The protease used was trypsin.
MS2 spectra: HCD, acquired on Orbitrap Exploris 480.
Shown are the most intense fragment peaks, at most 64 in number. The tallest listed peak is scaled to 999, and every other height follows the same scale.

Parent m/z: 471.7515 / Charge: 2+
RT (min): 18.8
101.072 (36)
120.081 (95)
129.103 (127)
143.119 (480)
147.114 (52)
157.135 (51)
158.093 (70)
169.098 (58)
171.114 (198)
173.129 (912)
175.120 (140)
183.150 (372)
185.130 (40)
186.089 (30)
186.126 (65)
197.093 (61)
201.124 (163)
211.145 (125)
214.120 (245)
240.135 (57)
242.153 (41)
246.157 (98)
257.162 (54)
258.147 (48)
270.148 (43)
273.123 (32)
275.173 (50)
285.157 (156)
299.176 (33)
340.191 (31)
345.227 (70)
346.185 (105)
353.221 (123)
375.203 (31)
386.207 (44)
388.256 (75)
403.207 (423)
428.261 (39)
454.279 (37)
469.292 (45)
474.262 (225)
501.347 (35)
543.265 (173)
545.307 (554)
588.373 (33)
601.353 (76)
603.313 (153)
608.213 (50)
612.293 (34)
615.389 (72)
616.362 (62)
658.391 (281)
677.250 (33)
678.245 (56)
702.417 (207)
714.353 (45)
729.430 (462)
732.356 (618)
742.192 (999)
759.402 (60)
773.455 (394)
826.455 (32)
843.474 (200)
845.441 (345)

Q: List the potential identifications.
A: {"PLEEVEAR": "confident"}

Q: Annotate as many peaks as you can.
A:
m/z 175.120: y1
m/z 246.157: y2
m/z 375.203: y3
m/z 603.313: y5
m/z 732.356: y6
m/z 845.441: y7
m/z 211.145: b2
m/z 340.191: b3
m/z 158.093: y1-NH3
m/z 714.353: y6-H2O
m/z 183.150: a2

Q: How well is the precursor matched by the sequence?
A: Since the calculated m/z is 471.7482, the error works out to +7.0 ppm.

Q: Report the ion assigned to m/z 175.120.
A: That's y1 at m/z 175.120, in other words the last residue (R), charge 1+.

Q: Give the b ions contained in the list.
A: b2 and b3.

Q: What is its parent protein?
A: 50S ribosomal protein L30e-like (DEACI_0605, A0A8S0W6L9), residues 73 to 80.